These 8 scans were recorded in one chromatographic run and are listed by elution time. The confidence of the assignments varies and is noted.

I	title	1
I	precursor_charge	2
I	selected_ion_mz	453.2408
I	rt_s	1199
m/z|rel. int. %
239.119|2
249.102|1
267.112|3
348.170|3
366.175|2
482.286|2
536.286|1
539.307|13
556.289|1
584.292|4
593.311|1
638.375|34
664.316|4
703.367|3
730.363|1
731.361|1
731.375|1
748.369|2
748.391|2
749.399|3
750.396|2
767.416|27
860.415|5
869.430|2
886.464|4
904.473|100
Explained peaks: 239.119 a2; 249.102 b2-18; 267.112 b2; 348.170 b3-18; 366.175 b3; 482.286 y4; 536.286 b5; 539.307 y5; 593.311 b6; 638.375 y6; 730.363 b7; 731.361 b7 13C; 749.399 y7-18; 750.396 y7-17; 767.416 y7
Interpretation: HEVGIGHR with an M+1 precursor [99%]
Modified residues: none; Calculated monoisotopic mass: 903.4675 Da; Share of listed intensity explained: 43%; Order taken from the database: none

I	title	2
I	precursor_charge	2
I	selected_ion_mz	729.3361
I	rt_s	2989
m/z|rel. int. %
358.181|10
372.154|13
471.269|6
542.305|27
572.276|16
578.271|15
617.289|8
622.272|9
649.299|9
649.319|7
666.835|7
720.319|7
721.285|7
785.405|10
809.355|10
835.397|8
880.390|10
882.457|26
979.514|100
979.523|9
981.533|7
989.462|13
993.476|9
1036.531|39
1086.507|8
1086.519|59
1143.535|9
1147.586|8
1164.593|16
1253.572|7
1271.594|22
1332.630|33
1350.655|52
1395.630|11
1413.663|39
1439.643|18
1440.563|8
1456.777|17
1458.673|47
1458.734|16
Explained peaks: -
Interpretation: unassigned

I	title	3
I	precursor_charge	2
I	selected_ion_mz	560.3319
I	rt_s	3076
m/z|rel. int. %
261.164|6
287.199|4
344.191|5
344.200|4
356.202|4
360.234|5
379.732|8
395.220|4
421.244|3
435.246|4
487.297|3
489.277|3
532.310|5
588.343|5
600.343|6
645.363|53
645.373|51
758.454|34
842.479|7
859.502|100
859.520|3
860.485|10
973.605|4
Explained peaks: 261.164 b2; 344.200 b3-18; 360.234 y2; 379.732 y6^2; 421.244 y7-18^2; 489.277 y3; 532.310 b5; 588.343 y4; 645.363 y5; 758.454 y6; 842.479 y7-17; 859.502 y7
Interpretation: FITLGVEK[Carbamidomethyl]R [75%]

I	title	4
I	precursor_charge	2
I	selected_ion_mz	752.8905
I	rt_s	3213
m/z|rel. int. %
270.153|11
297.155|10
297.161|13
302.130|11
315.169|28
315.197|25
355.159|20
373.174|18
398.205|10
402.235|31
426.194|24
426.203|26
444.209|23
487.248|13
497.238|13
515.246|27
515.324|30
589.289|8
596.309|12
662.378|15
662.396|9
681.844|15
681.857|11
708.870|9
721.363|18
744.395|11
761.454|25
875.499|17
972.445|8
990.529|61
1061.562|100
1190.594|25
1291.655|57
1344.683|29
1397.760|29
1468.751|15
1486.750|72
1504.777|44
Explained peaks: 297.155 b4-18; 315.169 b4; 315.197 y3; 373.174 int. AATE; 402.235 y4; 426.203 b5-18; 444.209 b5; 487.248 y9-17^2; 497.238 b6-18; 515.246 b6; 515.324 y5; 662.396 y6; 681.844 y13^2; 761.454 y7; 875.499 y8; 972.445 b10-18; 990.529 y9; 1061.562 y10; 1190.594 y11; 1291.655 y12; 1344.683 y13-18
Interpretation: AAATEAN[Deamidated]NVFLSPAK [90%]; AAATEANN[Deamidated]VFLSPAK [5%]
Modified residues: deamidation on N7; Calculated monoisotopic mass: 1503.7569 Da; Precursor mass error: +6.3 ppm; Share of listed intensity explained: 64%; Protein match: Internal (Core) protein (A0A6M4B765); Order taken from the database: P13-K15

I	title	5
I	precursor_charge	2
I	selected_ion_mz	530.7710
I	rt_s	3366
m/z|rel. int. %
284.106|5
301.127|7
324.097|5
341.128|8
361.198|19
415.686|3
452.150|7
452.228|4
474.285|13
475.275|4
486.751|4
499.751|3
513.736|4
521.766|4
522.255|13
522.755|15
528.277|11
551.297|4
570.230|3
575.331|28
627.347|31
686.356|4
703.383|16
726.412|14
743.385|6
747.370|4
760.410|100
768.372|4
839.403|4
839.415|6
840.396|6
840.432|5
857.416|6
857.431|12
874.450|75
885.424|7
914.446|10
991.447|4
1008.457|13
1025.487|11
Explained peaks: 284.106 b2-17; 301.127 b2; 341.128 b3-17; 361.198 y2; 474.285 y3; 521.766 parent-18^2; 522.255 parent-17^2; 522.755 parent-17^2 13C; 570.230 b5-17; 575.331 y4; 686.356 y5-17; 703.383 y5; 743.385 y6-17; 760.410 y6; 857.431 y7-17; 874.450 y7
Interpretation: WNGQTIWR [99%]
Modified residues: none; Calculated monoisotopic mass: 1059.5250 Da; Precursor mass error: +2.3 ppm; Share of listed intensity explained: 65%; Protein match: Tail fiber protein (A0AB39AI84); Cleavage: one end was not made by the enzyme; Order taken from the database: W7-R8

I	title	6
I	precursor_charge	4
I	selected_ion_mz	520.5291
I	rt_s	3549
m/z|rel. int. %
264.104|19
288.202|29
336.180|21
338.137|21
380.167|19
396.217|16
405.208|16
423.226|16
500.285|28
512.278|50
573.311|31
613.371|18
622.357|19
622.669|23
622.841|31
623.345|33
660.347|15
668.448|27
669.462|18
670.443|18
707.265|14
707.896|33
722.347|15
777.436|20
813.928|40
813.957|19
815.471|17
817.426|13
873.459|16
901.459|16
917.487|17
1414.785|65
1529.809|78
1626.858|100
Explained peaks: 573.311 y10^2; 622.841 y11^2; 623.345 y11^2 13C; 707.896 y13^2; 722.347 b7; 777.436 b15-18^2; 813.928 y15^2; 817.426 b8-18; 873.459 y16-18^2; 917.487 y8; 1414.785 y13; 1529.809 y14; 1626.858 y15
Interpretation: TLTHPN[Deamidated]GLVVERPVGFDAR [85%]
Modified residues: deamidation on N6; Calculated monoisotopic mass: 2078.0909 Da; Precursor mass error: -1.7 ppm; Share of listed intensity explained: 53%; Order taken from the database: T1-H4, V10-E11, R12-R19

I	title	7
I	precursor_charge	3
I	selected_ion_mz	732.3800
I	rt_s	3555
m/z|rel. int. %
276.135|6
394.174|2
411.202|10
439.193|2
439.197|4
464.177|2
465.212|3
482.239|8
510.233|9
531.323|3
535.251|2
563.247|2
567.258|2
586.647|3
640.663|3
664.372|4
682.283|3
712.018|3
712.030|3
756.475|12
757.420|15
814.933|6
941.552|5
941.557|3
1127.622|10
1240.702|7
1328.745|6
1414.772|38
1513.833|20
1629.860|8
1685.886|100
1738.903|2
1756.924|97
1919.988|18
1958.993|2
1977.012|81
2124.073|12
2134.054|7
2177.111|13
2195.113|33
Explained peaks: -
Interpretation: not identified

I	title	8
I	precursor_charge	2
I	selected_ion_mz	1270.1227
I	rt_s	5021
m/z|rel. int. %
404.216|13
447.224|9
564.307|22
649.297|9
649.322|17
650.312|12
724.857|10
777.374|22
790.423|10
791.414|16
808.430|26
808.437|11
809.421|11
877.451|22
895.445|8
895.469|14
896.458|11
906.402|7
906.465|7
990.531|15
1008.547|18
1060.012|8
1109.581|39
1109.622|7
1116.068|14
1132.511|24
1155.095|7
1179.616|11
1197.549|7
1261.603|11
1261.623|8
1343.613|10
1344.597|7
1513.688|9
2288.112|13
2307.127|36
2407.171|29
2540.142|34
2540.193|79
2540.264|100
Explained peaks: 404.216 y4; 447.224 b4-18; 564.307 b5; 649.322 y7; 777.374 y8; 790.423 b7-18; 808.430 b7; 877.451 b8-18; 895.469 b8; 906.402 y9; 990.531 b9-18; 1008.547 b9; 1109.581 b10; 1132.511 y11; 1261.603 parent-17^2; 1343.613 y13; 1513.688 y15-18; 2288.112 b22-18; 2407.171 b23
Interpretation: IYTSVMLSLTSPNPEEQGTSGITN [99%]
Modified residues: none; Calculated monoisotopic mass: 2538.2159 Da; Precursor mass error: +5.9 ppm; Share of listed intensity explained: 44%; Protein match: Minor capsid protein (A0A6M4B9U3); Cleavage: one end was not made by the enzyme; Order taken from the database: I1-V5, M6-L7, P12-N13, P14-E15, G18-S20, G21-T23

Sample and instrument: Proteins extracted in SDT buffer at 95°C, FASP digestion with trypsin, peptides extracted with formic acid/acetonitrile into PEG-preloaded vials; nanoLC (RSLC, 2-column, 108 min) DDA on timsTOF HT. Proteolysis was carried out with trypsin. Mass spectrometer used: timsTOF HT.